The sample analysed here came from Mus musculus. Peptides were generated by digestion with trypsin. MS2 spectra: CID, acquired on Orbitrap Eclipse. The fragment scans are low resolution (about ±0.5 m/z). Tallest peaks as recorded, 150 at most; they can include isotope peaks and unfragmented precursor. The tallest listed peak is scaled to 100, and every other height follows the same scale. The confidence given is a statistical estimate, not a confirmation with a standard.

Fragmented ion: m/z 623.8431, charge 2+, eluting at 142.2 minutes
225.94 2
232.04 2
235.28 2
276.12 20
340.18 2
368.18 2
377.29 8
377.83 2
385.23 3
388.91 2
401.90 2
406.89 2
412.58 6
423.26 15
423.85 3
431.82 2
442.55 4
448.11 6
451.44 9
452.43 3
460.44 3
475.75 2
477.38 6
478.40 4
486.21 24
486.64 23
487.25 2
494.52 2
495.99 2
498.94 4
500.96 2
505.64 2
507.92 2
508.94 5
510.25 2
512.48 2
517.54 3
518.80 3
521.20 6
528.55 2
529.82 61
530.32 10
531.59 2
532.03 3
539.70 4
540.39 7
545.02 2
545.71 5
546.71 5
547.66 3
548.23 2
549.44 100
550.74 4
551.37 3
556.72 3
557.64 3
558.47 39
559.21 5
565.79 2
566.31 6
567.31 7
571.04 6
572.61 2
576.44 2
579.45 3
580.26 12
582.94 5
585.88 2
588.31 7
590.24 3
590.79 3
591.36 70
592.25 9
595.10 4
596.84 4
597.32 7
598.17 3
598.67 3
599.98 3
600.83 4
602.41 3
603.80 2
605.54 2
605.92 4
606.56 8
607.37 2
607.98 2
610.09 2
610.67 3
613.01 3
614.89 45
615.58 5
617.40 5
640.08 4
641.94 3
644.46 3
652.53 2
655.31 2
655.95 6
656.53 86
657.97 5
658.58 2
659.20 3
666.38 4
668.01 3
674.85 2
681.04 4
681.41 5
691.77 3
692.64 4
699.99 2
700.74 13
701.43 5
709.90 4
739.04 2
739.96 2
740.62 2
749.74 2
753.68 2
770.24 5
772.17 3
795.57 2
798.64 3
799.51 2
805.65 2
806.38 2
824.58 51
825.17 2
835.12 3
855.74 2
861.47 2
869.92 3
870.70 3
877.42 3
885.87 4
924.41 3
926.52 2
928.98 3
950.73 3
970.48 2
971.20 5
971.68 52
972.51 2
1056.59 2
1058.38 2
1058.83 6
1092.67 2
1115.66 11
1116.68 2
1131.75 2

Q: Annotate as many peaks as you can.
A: 276.12 (y3 +SGI); 423.26 (y4 +F); 591.36 (y6 +PA); 795.57 (y8 +GF); 656.53 (b3 +[+304.2071]-FGF); 824.58 (b5 +PA); 971.68 (b6 +F); 1115.66 (b8 +SG); 614.89 (precursor-H2O(2+)); 592.25 (y6 iso1); 972.51 (b6 iso1); 1116.68 (b8 iso1)

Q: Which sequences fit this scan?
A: [+304.2071]-FGFPAFSGI
Chance of being right: 99%
Not ruled out: -

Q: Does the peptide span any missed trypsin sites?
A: Zero.

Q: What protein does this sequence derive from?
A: Biliverdin reductase A (Blvra, Q9CY64), residues 161 to 169.

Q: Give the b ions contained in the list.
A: b3, b5, b6 and b8.

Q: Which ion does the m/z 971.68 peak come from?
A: mz=971.68; ion=b6; description=the first 6 residues (FGFPAF), charge 1+